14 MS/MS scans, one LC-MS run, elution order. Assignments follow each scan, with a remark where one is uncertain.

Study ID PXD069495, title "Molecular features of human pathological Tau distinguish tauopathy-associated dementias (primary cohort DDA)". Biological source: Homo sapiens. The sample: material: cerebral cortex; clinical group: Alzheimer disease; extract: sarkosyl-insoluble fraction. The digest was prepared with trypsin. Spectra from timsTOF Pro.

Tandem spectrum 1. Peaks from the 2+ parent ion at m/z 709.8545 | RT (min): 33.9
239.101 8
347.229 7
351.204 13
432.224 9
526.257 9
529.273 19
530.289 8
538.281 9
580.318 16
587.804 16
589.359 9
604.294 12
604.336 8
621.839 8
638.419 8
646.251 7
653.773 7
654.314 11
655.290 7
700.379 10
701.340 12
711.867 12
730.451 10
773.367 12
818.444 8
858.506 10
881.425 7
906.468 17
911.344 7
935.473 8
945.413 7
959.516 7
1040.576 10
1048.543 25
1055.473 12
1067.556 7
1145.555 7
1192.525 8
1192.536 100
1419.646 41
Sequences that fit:
1. LIHC[Propionamide]YDEEVVK - 0.90
Elemental formula: C63H99N15O20S
Mass error: +2.3 ppm
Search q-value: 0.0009
Protein: C-Jun-amino-terminal kinase-interacting protein 3 (MAPK8IP3, Q9UPT6)
Position in protein: 43-53
Order taken from the database: D6-E7, E8-K11
Matched peaks:
- y8, 1055.47
- b5, 701.34
- b4, 538.28
- y9, 1192.53
- b7, 945.41
- y7, 881.43

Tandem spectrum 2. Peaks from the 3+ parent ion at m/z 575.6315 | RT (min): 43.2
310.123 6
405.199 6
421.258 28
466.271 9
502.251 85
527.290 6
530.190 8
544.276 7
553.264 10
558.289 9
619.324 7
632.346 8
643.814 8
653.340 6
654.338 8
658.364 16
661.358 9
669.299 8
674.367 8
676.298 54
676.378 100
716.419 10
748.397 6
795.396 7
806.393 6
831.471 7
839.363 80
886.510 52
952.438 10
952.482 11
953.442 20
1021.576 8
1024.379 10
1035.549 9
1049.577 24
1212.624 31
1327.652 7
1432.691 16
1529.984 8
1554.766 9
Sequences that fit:
1. AVLHPTGPLYC[Propionamide]PEEK - 0.99
Elemental formula: C78H121N19O23S
Mass error: +7.1 ppm
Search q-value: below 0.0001
Protein: Mitochondrial Rho GTPase 1 (RHOT1, Q8IXI2)
Position in protein: 165-179
Order taken from the database: A1-V2, L3-H4, P5-G7, E13-K15
Matched peaks:
- b7, 676.38
- y4, 502.25
- y6, 839.36
- y5, 676.30
- b9, 886.51
- b4, 421.26
- b10, 1049.58
- b7-H2O, 658.36
- y7, 952.44
- y13, 1554.77
- C[Propionamide]PEE internal, 530.19
- y11-H2O 2+, 643.81
- y3, 405.20

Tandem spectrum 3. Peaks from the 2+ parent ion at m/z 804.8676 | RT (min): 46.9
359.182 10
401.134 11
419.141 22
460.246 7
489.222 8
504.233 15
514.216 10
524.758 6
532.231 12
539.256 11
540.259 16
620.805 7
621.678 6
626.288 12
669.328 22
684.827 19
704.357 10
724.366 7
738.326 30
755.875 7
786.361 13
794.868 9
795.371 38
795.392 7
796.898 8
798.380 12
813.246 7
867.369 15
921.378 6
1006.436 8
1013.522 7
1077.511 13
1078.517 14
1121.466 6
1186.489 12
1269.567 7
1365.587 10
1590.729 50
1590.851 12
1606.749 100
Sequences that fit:
1. ISDDTPLEMM[Oxidation]TSPR - 0.50
2. ISDDTPLEM[Oxidation]MTSPR - 0.40
Protein: BCAS3 microtubule associated cell migration factor (BCAS3, Q9H6U6)
Position in protein: 638-651
Matched peaks for the first candidate:
- y6, 738.33
- a5, 504.23
- y7, 867.37
- y9 M+1, 1078.52
- y9, 1077.51
- b5, 532.23
- y9 2+, 539.26
- b5-H2O, 514.22
- y4, 460.25

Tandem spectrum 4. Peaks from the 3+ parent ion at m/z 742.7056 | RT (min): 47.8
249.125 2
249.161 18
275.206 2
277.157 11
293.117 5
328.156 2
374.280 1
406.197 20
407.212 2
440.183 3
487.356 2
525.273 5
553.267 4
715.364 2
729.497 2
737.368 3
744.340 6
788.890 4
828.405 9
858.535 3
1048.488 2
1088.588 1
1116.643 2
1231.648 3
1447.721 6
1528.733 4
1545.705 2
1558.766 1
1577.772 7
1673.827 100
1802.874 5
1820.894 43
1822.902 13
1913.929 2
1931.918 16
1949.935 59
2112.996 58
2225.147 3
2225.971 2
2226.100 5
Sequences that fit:
1. IYEFPETDDEEENKLVKK - 0.99
Elemental formula: C99H152N22O36
Mass error: +9.4 ppm
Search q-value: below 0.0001
Protein: Septin-7 (SEPTIN7, Q16181)
Position in protein: 222-239
Order taken from the database: T7-D8, N13-K14
Matched peaks:
- y14, 1673.83
- y16, 1949.94
- y17, 2113.00
- y15, 1820.89
- b3, 406.20
- a2, 249.16
- y16-H2O, 1931.92
- b2, 277.16
- y14-H2O 2+, 828.41
- y12, 1447.72
- a4, 525.27
- y15-H2O, 1802.87
- y13 2+, 788.89
- b4, 553.27
- YEF internal, 440.18
- y7, 858.54
- y10, 1231.65
- y4, 487.36
- y2, 275.21
- y17-NH3 2+, 1048.49
- y9, 1116.64
- y6, 729.50
- y12-H2O 2+, 715.36
- y13-H2O, 1558.77
- y3, 374.28

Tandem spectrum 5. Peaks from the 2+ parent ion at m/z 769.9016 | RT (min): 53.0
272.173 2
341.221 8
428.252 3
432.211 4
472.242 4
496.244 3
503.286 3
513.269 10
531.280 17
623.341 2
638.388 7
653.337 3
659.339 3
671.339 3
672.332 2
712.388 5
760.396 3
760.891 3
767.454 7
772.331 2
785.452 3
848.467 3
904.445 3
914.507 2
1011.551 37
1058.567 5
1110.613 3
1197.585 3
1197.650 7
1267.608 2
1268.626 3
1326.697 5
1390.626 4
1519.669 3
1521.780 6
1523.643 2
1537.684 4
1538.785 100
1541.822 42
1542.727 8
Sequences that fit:
1. DLLGEEDIPREPR - 0.90
Elemental formula: C65H107N19O24
Mass error: +9.7 ppm
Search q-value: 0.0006
Protein: Disks large homolog 4 (DLG4, P78352)
Position in protein: 300-312
Order taken from the database: G4-D7, I8-E11, P12-R13
Matched peaks:
- precursor, 1538.79
- y6, 767.45
- y12 2+, 712.39
- y10, 1197.59
- precursor-H2O 2+, 760.89
- b7, 772.33
- y2, 272.17
- b11, 1267.61

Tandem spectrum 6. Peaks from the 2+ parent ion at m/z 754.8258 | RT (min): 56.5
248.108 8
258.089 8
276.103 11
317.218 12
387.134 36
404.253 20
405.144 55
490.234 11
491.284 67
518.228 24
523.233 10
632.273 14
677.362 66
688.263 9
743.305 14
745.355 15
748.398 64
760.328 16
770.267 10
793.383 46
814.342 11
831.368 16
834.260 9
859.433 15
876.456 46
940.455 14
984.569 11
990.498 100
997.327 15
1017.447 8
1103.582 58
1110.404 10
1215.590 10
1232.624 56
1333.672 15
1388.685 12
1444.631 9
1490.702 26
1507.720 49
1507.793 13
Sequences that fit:
1. YEEM[Oxidation]FPAFTDSR - 0.60
2. anything else - 0.40
Matched peaks:
- y7, 793.38
- y8, 940.46

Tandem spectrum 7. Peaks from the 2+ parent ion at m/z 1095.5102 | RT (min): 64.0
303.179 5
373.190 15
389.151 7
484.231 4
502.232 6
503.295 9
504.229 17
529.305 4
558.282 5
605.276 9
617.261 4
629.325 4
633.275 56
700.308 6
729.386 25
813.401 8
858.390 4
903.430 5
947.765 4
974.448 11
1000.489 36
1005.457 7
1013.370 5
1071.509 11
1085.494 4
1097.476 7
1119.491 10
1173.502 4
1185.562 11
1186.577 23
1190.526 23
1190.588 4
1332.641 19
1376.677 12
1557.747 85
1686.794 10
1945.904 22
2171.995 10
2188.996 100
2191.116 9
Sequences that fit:
1. MIQMEPQFGGAPC[Propionamide]PETVQR - 0.99
Elemental formula: C93H148N26O29S3
Mass error: -0.4 ppm
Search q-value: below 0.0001
Protein: Spondin-1 (SPON1, Q9HCB6)
Position in protein: 694-712
Order taken from the database: M1-I2, P6-Q7, P14-E15, T16-V17, Q18-R19
Matched peaks:
- y14, 1557.75
- b5, 633.28
- y8, 1000.49
- y6, 729.39
- b11, 1190.53
- y17, 1945.90
- y12, 1332.64
- b4, 504.23
- b3, 373.19
- y11, 1185.56
- y9, 1071.51
- y15, 1686.79
- b10, 1119.49
- y4, 503.30
- a5, 605.28
- b8, 1005.46
- QME internal, 389.15
- IQME internal, 502.23
- y2, 303.18
- y7, 903.43
- b7, 858.39
- b11-NH3, 1173.50

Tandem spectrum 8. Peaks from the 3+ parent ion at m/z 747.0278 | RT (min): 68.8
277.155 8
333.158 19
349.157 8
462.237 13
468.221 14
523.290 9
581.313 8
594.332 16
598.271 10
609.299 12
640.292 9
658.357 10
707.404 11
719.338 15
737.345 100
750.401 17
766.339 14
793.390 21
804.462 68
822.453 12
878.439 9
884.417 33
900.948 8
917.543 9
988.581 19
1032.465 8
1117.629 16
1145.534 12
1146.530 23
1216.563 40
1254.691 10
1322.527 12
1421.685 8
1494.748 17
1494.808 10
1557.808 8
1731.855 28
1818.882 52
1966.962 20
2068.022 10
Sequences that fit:
1. GDTFSC[Propionamide]M[Oxidation]VGHEALPLAFTQK - 0.99
Elemental formula: C98H151N25O31S2
Mass error: +7.4 ppm
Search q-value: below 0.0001
Protein: Immunoglobulin heavy constant alpha 1 (IGHA1, P01876)
Position in protein: 308-327
Order taken from the database: G1-F4, M7-G9, F17-K20
Matched peaks:
- y7, 804.46
- y16, 1818.88
- y15, 1731.86
- y9, 988.58
- y5, 594.33
- y10, 1117.63
- b12, 1322.53
- y6, 707.40
- y11, 1254.69
- PLAFTQ internal, 658.36
- y4, 523.29
- y8, 917.54
- y16-H2O 2+, 900.95
- y14, 1557.81

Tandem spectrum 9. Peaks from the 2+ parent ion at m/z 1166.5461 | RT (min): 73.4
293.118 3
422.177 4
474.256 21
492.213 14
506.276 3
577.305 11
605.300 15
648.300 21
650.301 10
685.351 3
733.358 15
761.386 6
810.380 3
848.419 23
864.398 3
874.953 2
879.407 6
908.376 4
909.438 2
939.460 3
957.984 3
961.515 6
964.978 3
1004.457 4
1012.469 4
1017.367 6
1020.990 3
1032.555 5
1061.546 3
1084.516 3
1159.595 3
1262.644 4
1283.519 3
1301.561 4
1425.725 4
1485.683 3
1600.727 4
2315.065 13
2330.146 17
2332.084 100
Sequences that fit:
1. YEQAIQC[Propionamide]YTEAISLC[Propionamide]PTEK - 0.99
Elemental formula: C101H158N24O35S2
Mass error: +0.6 ppm
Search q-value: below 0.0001
Protein: Mitochondrial import receptor subunit TOM70 (TOMM70, O94826)
Position in protein: 130-148
Order taken from the database: Y1-E2, Q3-A4, T9-E10, P16-K19
Matched peaks:
- y7, 848.42
- y5, 648.30
- y4, 474.26
- b5, 605.30
- b6, 733.36
- b4, 492.21
- a5, 577.31
- y8, 961.52
- y6, 761.39
- y9, 1032.56
- y11, 1262.64
- y12, 1425.73
- b10-NH3, 1283.52
- b2, 293.12
- y14 2+, 864.40

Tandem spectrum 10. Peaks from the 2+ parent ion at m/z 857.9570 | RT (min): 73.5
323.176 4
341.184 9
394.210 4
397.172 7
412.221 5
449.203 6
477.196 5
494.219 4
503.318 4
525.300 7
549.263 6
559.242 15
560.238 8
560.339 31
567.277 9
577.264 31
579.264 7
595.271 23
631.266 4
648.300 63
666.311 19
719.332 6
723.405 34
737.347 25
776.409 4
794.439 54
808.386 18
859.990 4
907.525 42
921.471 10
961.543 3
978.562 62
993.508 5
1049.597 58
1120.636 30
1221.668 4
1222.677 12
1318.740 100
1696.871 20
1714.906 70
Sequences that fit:
1. TLGSNATYIAKTTVM[Oxidation]K - 0.90
Elemental formula: C74H127N19O25S
Mass error: +1.4 ppm
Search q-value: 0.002
Protein: Adhesion G-protein coupled receptor V1 (ADGRV1, Q8WXG9)
Position in protein: 1402-1417
Order taken from the database: T1-Y8, K11-T12, T13-K16
Matched peaks:
- precursor, 1714.91
- y7, 794.44
- y8, 907.53
- y6, 723.41
- b8, 808.39
- b9, 921.47
- b4-H2O, 341.18
- TTVM[Oxidation] internal, 449.20
- b12, 1221.67

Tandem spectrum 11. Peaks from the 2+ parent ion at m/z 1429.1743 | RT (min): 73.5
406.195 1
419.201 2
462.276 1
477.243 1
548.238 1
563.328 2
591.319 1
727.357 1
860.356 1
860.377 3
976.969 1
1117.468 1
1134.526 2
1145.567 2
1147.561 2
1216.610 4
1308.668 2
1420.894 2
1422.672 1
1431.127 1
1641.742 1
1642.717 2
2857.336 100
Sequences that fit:
1. ALYLEPTEDLAPAQEVGEAPSQEDER - 0.60
2. anything else - 0.40
Matched peaks:
- precursor, 2857.34
- b11, 1216.61
- y7, 860.38
- b10, 1145.57
- y21 2+, 1134.53
- y15, 1641.74
- y4, 548.24
- y10, 1117.47

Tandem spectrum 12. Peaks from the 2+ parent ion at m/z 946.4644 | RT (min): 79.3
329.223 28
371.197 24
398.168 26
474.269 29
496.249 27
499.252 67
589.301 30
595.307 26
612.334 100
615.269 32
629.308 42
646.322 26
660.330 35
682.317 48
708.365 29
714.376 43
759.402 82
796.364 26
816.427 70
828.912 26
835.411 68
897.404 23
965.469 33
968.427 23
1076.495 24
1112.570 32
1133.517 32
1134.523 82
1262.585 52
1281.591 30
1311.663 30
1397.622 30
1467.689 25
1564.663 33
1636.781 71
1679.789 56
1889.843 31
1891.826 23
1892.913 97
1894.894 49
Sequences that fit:
1. AVAEQLFGPQAQAENTAF - 0.90
Elemental formula: C84H126N22O28
Mass error: +1.6 ppm
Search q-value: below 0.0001
Protein: Retinaldehyde-binding protein 1 (RLBP1, P12271)
Position in protein: 300-317
Order taken from the database: A1-E4, P9-A11, Q12-A13, E14-F18
Matched peaks:
- b6, 612.33
- b7, 759.40
- b8, 816.43
- b5, 499.25
- y12-H2O, 1262.59
- b11, 1112.57
- y11, 1133.52
- b13, 1311.66
- PQAQA internal, 496.25
- b6-NH3, 595.31
- b4, 371.20
- y10, 1076.50

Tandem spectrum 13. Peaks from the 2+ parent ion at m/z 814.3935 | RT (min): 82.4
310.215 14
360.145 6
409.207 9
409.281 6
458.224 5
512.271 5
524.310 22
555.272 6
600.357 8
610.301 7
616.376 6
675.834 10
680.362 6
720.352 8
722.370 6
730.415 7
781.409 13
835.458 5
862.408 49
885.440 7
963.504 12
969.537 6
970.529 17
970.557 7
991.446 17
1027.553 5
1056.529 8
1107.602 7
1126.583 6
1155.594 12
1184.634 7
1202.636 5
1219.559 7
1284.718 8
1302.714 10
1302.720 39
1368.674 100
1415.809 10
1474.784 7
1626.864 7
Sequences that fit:
1. MGAPESGLAEYLFDK - 0.90
Elemental formula: C73H110N16O24S
Mass error: +7.7 ppm
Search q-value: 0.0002
Protein: Ferritin heavy chain (FTH1, P02794)
Position in protein: 159-173
Order taken from the database: M1-G2, P4-L8, A9-L12, F13-K15
Matched peaks:
- y12, 1368.67
- y12-H2O 2+, 675.83
- y3, 409.21
- y13 2+, 720.35
- y7, 885.44
- b12, 1219.56
- PESGLA internal, 555.27

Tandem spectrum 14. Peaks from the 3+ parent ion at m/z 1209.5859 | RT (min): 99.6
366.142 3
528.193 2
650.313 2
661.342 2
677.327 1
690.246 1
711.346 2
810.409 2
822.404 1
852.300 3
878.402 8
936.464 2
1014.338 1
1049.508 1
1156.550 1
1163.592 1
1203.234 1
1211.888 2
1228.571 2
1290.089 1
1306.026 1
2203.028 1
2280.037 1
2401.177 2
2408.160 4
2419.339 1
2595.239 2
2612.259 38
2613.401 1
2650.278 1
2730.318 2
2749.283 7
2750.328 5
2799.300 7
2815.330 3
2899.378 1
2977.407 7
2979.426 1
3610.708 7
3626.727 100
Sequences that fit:
1. YREDLMAGIIIAGWDPQEGGQVYSVPMGGMMVR - 0.60
2. anything else - 0.40
Matched peaks:
- precursor, 3626.73
- y8, 878.40
- b27, 2977.41
- b25, 2749.28
- y26-H2O, 2730.32
- y6, 650.31
- b24, 2650.28
- b5, 677.33
- b9, 1049.51